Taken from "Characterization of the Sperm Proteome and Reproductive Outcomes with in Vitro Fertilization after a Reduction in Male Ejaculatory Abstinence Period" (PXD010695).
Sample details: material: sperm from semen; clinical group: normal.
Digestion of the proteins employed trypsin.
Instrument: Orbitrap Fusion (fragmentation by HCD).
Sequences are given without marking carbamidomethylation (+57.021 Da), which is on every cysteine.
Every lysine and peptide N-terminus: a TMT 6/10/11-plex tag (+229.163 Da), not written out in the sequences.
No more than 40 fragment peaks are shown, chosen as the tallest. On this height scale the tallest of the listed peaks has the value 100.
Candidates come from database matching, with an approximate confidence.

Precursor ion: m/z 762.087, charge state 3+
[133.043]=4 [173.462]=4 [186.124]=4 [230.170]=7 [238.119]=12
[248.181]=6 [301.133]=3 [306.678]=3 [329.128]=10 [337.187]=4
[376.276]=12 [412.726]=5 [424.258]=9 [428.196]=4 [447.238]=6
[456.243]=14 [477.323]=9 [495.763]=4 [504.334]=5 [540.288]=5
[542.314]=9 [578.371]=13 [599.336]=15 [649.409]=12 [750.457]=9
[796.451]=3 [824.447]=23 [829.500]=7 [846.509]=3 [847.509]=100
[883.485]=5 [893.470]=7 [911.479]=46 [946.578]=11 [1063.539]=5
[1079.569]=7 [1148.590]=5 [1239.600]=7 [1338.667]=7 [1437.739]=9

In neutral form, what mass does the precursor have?
Take the m/z, subtract 1.00728, multiply what remains by 3, and you get 2283.239 Da.

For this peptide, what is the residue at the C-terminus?
K (lysine).

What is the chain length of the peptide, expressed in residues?
It contains 19 residues.

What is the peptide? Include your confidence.
1. GGPTGPQSPACVVPTATTK | 99%

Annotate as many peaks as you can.
376.276 y1+ +K, 477.323 y2+ +T, 578.371 y3+ +T, 649.409 y4+ +A, 750.457 y5+ +T, 847.509 y6+ +P, 424.258 y6++, 946.578 y7+ +V, 542.314 b4+, 599.336 b5+ +G, 824.447 b7+ +PQ, 911.479 b8+ +S, 1079.569 b10+ +PA, 1239.600 b11+ +C, 1338.667 b12+ +V, 1437.739 b13+ +V, 829.500 y6-H2O+, 893.470 b8-H2O+, 796.451 a7+, 883.485 a8+, 329.128 internal PAC, 428.196 internal PACV, 133.043 imm(C(cam)), 230.170 whole tag

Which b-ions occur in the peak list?
b4, b5, b7, b8, b10, b11, b12 and b13.

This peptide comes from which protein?
Speriolin (SPATC1, Q76KD6), residues 237 to 255.

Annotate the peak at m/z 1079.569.
The signal at m/z 1079.569 corresponds to b10+, namely the first 10 residues (GGPTGPQSPA), charge 1+.